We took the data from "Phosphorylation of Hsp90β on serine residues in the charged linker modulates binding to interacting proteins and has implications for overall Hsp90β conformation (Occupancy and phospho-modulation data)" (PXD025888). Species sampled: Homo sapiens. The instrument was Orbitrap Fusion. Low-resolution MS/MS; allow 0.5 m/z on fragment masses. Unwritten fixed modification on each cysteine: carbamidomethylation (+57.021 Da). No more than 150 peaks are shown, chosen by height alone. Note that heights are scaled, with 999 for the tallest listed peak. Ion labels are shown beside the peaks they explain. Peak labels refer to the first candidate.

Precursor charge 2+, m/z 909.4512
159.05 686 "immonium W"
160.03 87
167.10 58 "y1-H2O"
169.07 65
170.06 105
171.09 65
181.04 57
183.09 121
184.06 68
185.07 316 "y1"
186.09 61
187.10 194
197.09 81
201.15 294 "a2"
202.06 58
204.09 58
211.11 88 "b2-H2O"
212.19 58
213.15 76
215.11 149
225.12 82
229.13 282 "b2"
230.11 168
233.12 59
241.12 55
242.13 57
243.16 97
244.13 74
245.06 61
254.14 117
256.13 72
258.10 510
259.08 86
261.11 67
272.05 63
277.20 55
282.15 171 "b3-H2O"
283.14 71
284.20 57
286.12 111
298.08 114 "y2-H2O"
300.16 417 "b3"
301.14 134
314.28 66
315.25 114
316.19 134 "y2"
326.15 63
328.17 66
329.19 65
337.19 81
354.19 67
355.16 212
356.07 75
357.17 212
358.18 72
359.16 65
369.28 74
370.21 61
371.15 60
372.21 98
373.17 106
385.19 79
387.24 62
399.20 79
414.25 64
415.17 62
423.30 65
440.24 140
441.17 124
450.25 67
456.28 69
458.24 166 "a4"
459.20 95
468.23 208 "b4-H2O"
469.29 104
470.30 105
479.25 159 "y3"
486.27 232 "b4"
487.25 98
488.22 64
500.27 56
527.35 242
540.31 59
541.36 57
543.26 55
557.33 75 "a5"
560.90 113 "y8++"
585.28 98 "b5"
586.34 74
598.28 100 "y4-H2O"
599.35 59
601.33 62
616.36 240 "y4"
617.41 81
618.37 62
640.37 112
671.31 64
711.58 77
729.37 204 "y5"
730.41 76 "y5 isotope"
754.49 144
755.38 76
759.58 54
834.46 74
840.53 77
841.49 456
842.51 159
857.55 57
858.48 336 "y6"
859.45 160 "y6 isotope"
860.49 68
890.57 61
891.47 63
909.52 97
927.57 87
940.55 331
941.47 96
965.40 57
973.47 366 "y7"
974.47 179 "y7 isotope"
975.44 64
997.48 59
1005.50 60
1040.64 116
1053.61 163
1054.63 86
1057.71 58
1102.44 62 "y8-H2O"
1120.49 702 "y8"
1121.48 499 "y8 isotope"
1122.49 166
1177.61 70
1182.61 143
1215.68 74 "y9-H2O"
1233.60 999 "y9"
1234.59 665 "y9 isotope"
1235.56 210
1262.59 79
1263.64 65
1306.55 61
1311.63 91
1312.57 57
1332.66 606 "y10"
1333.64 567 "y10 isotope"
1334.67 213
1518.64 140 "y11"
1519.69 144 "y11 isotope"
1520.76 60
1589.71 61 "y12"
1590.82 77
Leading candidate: EVAWVIFDEIHYMR[Label:13C(6)15N(4)]
Confidence: firm, 99%
Modified residues: a heavy SILAC label on R14; Chemical formula: C79[13C]6H122N16[15N]4O22S; Calculated monoisotopic mass: 1816.8846 Da; Intensity explained: 47%; Backbone bonds with an ion: 12 of 13; Source protein: Exosome RNA helicase MTR4 (MTREX, P42285); Location: 245-258; Species: Homo sapiens; Residues the ladder does not order: E1-V2